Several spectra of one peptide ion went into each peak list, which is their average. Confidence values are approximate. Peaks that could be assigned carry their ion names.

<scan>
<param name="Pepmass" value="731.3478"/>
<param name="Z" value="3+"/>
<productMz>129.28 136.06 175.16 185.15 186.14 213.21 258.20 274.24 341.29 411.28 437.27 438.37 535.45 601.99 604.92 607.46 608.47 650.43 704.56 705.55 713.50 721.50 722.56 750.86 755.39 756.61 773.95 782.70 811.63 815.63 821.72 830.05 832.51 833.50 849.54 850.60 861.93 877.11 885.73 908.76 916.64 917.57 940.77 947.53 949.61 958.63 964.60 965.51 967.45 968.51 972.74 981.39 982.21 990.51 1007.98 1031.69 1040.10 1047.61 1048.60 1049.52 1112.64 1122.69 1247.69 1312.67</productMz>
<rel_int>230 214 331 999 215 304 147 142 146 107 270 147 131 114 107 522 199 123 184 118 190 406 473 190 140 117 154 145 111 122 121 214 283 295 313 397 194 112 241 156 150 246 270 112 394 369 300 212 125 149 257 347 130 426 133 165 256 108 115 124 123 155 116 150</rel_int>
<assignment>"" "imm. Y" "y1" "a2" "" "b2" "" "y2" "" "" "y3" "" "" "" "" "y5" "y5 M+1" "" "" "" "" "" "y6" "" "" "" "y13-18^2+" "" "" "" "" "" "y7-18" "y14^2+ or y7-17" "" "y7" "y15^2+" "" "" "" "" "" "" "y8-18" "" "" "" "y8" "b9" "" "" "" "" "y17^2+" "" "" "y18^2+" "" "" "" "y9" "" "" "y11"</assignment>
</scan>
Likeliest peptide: IVEQGTHDSLM[+15.9949]DQN[+0.9840]GLYVR
Reliability: 90%
Other contenders: IVEQGTHDSLM[+15.9949]DQ[+0.9840]NGLYVR [10%]
The fragments leave the site open.
Mods: oxidation on M11 and deamidation on N14; Formula: C92H146N26O34S; Calculated monoisotopic mass: 2191.0215 Da; Matched intensity: 44%

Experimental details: The sample was taken from Zea mays. Fragmentation technique: HCD. The fragment scans are low resolution (about ±0.5 m/z).